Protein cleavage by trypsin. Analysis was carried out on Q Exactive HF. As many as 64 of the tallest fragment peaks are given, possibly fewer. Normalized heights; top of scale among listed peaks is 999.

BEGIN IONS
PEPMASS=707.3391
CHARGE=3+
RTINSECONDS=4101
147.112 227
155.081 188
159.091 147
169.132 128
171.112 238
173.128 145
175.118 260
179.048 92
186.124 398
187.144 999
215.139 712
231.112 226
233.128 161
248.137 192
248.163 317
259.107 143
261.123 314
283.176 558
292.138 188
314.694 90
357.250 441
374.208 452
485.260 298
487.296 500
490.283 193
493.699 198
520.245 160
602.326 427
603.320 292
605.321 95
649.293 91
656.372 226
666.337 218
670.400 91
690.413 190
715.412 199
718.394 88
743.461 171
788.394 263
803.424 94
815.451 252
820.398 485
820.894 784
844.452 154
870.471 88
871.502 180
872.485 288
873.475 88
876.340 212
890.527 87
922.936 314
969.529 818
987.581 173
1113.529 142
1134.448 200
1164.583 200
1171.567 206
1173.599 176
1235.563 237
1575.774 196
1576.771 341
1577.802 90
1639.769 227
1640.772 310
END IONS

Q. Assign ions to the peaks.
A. 147.112 = y1, 248.163 = y2, 490.283 = y4, 605.321 = y5, 718.394 = y6, 815.451 = y7, 872.485 = y8, 969.529 = y9, 485.260 = y9++, 1173.599 = y11, 922.936 = y17++, 259.107 = b2-NH3, 493.699 = b9-H2O++, 1134.448 = b10-NH3, 248.137 = a2

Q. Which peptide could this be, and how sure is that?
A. {"QFGPYC[Carbamidomethyl]GHGFPGPLN[Deamidated]IETK": "99%"}